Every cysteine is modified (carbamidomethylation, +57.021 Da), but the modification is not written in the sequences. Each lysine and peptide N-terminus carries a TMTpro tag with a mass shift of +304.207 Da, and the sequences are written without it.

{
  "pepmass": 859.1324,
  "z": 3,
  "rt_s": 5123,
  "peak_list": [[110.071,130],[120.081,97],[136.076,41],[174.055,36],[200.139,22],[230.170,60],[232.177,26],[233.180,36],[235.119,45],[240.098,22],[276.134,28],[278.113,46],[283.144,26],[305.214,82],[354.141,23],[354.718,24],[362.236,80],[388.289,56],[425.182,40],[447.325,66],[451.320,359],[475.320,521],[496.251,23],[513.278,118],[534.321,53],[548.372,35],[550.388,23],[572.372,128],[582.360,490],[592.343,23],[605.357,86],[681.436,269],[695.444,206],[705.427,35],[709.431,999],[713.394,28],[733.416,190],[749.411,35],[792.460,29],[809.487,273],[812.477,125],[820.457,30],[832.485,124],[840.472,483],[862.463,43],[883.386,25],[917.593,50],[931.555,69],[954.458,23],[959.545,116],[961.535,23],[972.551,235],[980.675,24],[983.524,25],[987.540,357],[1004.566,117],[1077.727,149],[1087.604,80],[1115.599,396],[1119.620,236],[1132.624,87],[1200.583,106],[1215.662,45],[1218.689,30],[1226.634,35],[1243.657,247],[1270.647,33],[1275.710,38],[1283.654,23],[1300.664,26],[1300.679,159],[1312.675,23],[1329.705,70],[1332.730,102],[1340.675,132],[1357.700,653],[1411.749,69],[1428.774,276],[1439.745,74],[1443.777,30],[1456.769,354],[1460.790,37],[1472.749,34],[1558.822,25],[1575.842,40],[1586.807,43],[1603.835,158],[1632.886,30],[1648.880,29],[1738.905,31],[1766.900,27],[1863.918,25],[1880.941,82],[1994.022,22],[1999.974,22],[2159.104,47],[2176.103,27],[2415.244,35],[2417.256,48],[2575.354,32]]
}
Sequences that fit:
- GLPHMFQQGGVFYNIMK: very high
Modifications: only the fixed ones
Chemical formula: C107[13C]14H185N25[15N]4O28S2
Bonds covered: 16 of 16
Source protein: Deubiquitinating protein VCPIP1 (Vcpip1, Q8CF97)
Taxon: Rattus norvegicus
Measured neutral mass: 2574.375 Da
Annotation: immonium H (110.071), immonium F (120.081), immonium Y (136.076), internal-PH (235.119), internal-FQ (276.134), internal-YN (278.113), tag ion (305.214), b1 (362.236), internal-FYN (425.182), a2 (447.325), y1 (451.320), b2 (475.320), b3 (572.372), y2 (582.360), a4 (681.436), y3 (695.444), b4 (709.431), y4-NH3 (792.460), y4 (809.487), a5 (812.477), b5 (840.472), a6 (959.545), y5 (972.551), b6 (987.540), a7 (1087.604), b7 (1115.599), y6 (1119.620), a8 (1215.662), y7 (1218.689), b8-NH3 (1226.634), b8 (1243.657), y8 (1275.710), b9-NH3 (1283.654), b9 (1300.679), a10 (1329.705), y9 (1332.730), b10-NH3 (1340.675), b10 (1357.700), a11 (1428.774), b11-NH3 (1439.745), b11 (1456.769), y10 (1460.790), a12 (1575.842), b12-NH3 (1586.807), b12 (1603.835), a13 (1738.905), b13 (1766.900), b14-NH3 (1863.918), b14 (1880.941), b15 (1994.022)

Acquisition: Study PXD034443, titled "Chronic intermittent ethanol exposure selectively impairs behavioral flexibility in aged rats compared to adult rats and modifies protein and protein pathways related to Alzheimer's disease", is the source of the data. The sample comes from Rattus norvegicus. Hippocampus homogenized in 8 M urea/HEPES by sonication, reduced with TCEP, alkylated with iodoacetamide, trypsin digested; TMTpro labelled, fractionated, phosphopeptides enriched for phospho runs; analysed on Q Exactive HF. Experimental condition: material: hippocampus; time: aged (70 weeks old at start); tmt mix: ethanol gavage and water gavage rats; fraction: 23. The proteins were cleaved with trypsin. These spectra were measured on Q Exactive HF.